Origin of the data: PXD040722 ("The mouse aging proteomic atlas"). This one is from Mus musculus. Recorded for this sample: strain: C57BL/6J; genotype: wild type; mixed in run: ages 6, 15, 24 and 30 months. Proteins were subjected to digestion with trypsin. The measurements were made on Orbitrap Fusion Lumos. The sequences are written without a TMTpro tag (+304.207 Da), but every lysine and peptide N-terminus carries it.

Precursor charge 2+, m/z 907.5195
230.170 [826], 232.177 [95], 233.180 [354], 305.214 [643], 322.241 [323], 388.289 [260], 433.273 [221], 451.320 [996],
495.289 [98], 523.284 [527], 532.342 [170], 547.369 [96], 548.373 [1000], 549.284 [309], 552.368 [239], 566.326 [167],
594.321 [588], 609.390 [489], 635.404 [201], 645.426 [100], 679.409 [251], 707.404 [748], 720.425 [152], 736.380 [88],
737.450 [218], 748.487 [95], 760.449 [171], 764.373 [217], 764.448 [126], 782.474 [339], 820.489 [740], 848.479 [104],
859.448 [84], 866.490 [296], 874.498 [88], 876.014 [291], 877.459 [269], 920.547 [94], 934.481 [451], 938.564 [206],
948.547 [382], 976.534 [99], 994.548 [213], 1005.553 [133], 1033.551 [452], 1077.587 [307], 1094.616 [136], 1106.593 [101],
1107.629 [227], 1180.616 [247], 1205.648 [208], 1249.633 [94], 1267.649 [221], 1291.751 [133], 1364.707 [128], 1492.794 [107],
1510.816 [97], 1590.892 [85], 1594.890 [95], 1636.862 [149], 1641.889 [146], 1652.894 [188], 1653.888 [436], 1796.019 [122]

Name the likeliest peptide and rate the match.
W[Dioxidation]ALLQEQGTK (0.90)

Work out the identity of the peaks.
y1 451.32
b3 707.40
b4 820.49
tag ion 305.21
b2 594.32
b1 523.28
y3 609.39
b5 948.55
b6 1077.59
y5 866.49
a3 679.41
y2 552.37
y7 1107.63
y4 737.45
y6 994.55
b7 1205.65
a2 566.33
y4-NH3 720.43
y9 1291.75
y5-H2O 848.48
y6-H2O 976.53
a1 495.29
a5 920.55

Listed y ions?
y1, y2, y3, y4, y5, y6, y7 and y9.

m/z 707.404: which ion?
mz=707.404; ion=b3; description=the first 3 residues (WAL), charge 1+

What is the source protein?
Keratin, type II cytoskeletal 5 (Krt5, Q922U2), residues 194 to 203; number of other genes with the same peptide: 4.